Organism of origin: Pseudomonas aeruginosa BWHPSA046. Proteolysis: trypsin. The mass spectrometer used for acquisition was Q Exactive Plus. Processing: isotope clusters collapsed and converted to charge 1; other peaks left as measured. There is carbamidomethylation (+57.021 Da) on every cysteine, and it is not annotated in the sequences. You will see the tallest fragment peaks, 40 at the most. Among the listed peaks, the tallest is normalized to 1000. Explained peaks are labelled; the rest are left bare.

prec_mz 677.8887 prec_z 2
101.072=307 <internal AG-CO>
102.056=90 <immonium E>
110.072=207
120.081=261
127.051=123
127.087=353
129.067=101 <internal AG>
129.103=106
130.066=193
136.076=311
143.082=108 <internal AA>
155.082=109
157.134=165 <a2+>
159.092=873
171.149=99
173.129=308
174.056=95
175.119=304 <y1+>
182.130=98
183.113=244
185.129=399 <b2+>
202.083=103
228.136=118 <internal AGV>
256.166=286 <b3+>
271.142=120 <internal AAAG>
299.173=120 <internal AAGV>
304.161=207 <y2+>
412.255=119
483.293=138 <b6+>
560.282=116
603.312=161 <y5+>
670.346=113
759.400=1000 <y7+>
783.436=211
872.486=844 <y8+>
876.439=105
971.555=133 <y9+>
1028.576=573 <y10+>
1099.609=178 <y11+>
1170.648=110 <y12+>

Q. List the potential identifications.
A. {"LAAAGVLGVAVEER": "99%"}

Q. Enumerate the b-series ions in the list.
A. b2, b3 and b6.

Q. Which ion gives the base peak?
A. The peak at m/z 759.400 is the ion y7+, which here means the last 7 residues (GVAVEER), charge 1+.

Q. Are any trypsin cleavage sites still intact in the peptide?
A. No, none.